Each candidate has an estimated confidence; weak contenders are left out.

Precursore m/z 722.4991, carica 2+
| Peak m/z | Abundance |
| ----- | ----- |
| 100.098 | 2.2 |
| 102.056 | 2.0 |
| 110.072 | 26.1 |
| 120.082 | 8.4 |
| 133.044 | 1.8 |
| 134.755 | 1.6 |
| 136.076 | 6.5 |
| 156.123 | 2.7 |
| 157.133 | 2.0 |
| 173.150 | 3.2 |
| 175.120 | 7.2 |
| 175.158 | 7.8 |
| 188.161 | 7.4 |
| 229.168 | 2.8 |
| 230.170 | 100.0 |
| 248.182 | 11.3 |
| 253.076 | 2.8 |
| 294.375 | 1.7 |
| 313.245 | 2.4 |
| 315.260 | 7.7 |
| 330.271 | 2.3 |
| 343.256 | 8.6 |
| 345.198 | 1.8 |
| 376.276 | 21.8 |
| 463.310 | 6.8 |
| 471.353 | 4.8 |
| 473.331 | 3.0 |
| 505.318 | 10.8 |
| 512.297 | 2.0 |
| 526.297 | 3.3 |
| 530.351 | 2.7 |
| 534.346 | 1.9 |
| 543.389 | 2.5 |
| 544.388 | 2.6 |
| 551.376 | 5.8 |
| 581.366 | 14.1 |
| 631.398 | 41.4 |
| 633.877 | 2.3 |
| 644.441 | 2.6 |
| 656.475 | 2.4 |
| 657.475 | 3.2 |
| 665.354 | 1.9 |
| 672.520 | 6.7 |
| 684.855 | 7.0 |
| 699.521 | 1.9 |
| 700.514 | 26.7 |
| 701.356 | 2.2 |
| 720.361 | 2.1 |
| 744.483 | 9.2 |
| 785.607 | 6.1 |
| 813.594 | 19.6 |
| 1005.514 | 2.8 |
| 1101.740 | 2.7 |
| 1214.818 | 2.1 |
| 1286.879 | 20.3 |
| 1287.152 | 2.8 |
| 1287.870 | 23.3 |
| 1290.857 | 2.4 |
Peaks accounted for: 230.170 -> cleaved tag | 631.398 -> y4 | 700.514 -> b2 | 376.276 -> y1 | 813.594 -> b3 | 744.483 -> y5 | 343.256 -> b1 | 315.260 -> a1 | 463.310 -> y2 | 672.520 -> a2 | 785.607 -> a3 | 551.376 -> y6++ | 1101.740 -> y6 | 534.346 -> y3
Call: (+229.16)-IK(+229.16)IPASK(+229.16)
Chance of being right: 99%
Also possible: none in contention
Modified residues: a TMT 6/10/11-plex tag on the N-terminus, a TMT 6/10/11-plex tag on K2 and a TMT 6/10/11-plex tag on K7
Calculated monoisotopic mass: 1442.9793 Da
Precursor mass error: +3.0 ppm
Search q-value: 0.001
Observed mass: 1442.984 Da
Order not fixed by the main ion series: none

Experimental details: The origin of the sample is Felis catus. Sample conditions: material: serum. Protein digestion was performed with trypsin. The measurements were made on Q Exactive.